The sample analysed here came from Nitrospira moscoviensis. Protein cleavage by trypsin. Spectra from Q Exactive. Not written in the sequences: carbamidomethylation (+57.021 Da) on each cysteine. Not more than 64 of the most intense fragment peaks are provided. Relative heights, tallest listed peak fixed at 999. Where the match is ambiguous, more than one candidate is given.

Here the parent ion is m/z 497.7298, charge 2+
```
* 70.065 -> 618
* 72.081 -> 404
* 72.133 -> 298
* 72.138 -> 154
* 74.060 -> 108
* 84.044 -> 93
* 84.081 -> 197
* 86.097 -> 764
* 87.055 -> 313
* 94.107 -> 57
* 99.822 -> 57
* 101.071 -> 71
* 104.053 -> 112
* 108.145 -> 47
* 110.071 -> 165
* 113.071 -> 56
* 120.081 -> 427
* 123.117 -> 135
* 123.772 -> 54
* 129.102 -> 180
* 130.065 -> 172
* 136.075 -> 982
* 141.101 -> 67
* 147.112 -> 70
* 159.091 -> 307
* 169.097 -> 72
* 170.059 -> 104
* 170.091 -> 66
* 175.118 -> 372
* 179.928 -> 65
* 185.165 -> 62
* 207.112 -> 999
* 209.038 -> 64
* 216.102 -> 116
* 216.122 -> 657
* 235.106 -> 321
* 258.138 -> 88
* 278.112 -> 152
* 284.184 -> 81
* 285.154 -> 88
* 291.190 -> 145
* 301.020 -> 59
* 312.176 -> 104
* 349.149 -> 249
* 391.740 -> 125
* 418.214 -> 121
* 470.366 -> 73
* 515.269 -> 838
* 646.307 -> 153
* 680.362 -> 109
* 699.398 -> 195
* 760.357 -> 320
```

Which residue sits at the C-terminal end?
The residue is arginine (R).

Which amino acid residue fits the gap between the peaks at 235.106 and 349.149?
It works out to 114.043, which fits asparagine (N) (residue mass 114.043).

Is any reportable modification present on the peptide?
No, there is none to report.

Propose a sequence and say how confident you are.
AYNMPGWR
Confidence: near certain
Next best: none

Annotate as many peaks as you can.
175.118  y1 +R
418.214  y3 +GW
515.269  y4 +P
258.138  y4++
646.307  y5 +M
760.357  y6 +N
235.106  b2 +AY
349.149  b3 +N
207.112  a2
278.112  int YN
70.065  immonium P
87.055  immonium N
104.053  immonium M
136.075  immonium Y
159.091  immonium W

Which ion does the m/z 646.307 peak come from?
Identity of m/z 646.307: y5 - the last 5 residues (MPGWR), charge 1+.